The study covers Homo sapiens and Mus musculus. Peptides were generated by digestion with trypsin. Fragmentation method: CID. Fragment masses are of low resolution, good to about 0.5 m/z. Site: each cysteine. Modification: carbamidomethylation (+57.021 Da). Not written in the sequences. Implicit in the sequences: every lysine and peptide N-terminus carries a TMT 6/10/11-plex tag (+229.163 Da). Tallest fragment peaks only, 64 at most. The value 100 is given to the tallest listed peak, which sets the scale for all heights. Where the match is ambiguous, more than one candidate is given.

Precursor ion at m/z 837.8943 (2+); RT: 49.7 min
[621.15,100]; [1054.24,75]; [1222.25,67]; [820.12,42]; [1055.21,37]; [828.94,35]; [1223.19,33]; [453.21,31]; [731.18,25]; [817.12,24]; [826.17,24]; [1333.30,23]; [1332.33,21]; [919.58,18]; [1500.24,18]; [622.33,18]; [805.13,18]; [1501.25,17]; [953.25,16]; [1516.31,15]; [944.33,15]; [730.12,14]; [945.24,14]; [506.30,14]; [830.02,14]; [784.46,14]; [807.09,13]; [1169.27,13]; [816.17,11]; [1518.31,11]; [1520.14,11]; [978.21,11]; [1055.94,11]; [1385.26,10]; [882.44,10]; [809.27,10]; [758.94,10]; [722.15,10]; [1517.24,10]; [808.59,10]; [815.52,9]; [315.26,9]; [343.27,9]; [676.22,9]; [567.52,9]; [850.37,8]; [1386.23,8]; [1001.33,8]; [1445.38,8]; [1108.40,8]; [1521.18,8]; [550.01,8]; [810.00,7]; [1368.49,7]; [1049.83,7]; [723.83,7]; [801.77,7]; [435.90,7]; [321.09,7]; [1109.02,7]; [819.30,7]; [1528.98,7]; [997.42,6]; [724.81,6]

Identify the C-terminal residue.
Arginine, symbol R.

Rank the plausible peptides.
LYDTAGQEDYDR
ID confidence: secure, 99%

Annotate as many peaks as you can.
453.21 = y_3, 953.25 = y_8, 1054.24 = y_9, 1169.27 = y_10, 1332.33 = y_11, 343.27 = b_1, 506.30 = b_2, 621.15 = b_3, 722.15 = b_4, 850.37 = b_6, 978.21 = b_7, 1222.25 = b_9, 1385.26 = b_10, 435.90 = y_3-17, 550.01 = y_4-18, 807.09 = y_6-18, 1368.49 = b_10-17, 315.26 = a_1, 828.94 = precursor-18(2+), 622.33 = b_3 isotope, 1055.21 = y_9 isotope, 1223.19 = b_9 isotope, 1386.23 = b_10 isotope

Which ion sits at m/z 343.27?
It is b_1 at m/z 343.27: the first residue (L), charge 1+.

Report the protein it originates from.
Rho-related GTP-binding protein RhoQ (RHOQ, P17081, Homo sapiens), residues 61 to 72; it is shared, with other genes numbering 3.